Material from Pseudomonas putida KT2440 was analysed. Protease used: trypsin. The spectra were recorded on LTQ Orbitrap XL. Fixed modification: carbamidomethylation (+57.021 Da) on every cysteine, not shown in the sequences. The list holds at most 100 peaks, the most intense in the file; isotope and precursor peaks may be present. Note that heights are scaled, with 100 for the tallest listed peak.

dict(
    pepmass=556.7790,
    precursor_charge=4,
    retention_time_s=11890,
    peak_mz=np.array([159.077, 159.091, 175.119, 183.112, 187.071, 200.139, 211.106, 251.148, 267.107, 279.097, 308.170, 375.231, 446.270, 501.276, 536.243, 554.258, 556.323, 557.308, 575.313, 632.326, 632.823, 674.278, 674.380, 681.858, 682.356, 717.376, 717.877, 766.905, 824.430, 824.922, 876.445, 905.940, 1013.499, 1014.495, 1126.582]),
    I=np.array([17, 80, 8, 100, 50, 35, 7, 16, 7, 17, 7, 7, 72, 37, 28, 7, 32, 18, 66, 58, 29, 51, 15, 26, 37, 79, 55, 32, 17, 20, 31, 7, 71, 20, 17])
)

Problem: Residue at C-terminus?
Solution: The residue is arginine (R).

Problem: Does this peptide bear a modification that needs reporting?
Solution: None.

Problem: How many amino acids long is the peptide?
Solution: Residue count: 20.

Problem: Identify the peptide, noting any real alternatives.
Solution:
#1 QVGEYDVAVHLHSDVEATVR - 99%

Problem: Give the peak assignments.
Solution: 159.077 is internal GE-CO, 175.119 is y_1, 187.071 is internal GE, 200.139 is a_2, 211.106 is b_2-NH3, 251.148 is internal HL, 279.097 is internal YD, 308.170 is internal AVH, 375.231 is y_3, 446.270 is y_4, 575.313 is y_5, 632.326 is y_11++, 632.823 is y_11++ isotope, 674.278 is b_6-H2O, 674.380 is y_6, 681.858 is y_12++, 682.356 is y_12++ isotope, 717.376 is y_13++, 717.877 is y_13++ isotope, 766.905 is y_14++, 824.430 is y_15++, 876.445 is y_8, 905.940 is y_16++, 1013.499 is y_9, 1014.495 is y_9 isotope, 1126.582 is y_10

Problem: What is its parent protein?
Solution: Large ribosomal subunit protein bL9 (rplI, Q88DF1), residues 123 to 142.

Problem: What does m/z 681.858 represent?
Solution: That peak, m/z 681.858, is y_12++: the last 12 residues (VHLHSDVEATVR), charge 2+.